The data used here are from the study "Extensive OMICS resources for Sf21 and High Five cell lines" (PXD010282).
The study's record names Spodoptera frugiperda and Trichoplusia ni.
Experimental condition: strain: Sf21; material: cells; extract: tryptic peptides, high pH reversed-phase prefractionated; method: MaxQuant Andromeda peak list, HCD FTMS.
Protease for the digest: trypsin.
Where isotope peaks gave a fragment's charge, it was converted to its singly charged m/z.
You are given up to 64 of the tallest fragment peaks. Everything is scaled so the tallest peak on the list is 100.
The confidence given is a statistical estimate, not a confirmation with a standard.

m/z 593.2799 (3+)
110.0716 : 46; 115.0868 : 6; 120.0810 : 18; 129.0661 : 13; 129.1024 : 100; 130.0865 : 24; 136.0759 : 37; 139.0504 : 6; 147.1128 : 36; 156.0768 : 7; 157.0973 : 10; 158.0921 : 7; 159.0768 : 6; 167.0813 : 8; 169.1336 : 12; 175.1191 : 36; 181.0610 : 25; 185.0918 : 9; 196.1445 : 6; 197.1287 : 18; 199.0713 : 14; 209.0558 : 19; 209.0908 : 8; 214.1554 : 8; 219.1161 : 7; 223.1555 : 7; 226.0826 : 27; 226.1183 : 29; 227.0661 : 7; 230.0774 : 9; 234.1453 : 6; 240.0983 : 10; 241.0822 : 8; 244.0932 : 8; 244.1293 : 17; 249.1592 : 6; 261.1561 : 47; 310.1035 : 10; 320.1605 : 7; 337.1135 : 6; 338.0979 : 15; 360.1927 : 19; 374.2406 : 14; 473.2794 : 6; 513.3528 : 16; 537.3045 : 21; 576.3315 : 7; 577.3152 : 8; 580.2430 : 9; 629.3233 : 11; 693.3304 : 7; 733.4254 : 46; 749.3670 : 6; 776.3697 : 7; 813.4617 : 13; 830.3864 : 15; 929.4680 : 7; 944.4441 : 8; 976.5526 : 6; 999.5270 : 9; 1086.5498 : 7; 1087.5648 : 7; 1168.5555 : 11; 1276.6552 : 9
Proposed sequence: ENEEDNADKPVYINK
Probability: 99%
Could also be: nothing close
Elemental formula: C75H116N20O30 | Theoretical neutral mass: 1776.8166 Da | Precursor mass error: +0.7 ppm | Intensity explained: 43% | Source protein: Nucleolar GTP-binding protein 2 (SFRICE_030106, A0A2H1WTS7) | Residues: 507-521 | Organism: Spodoptera frugiperda | Order taken from the database: E1-N2, D5-A7, D8-K9, P10-V11
Labelled peaks: 147.1128 (y1 +K), 261.1561 (y2 +N), 374.2406 (y3 +I), 537.3045 (y4 +Y), 733.4254 (y6 +PV), 976.5526 (y8 +DK), 1276.6552 (y11 +DNA), 244.0932 (b2 +EN), 129.1024 (y1-18), 130.0865 (y1-17), 244.1293 (y2-17), 226.0826 (b2-18), 227.0661 (b2-17), 360.1927 (internal-PVY), 473.2794 (internal-PVYI), 136.0759 (imm. Y)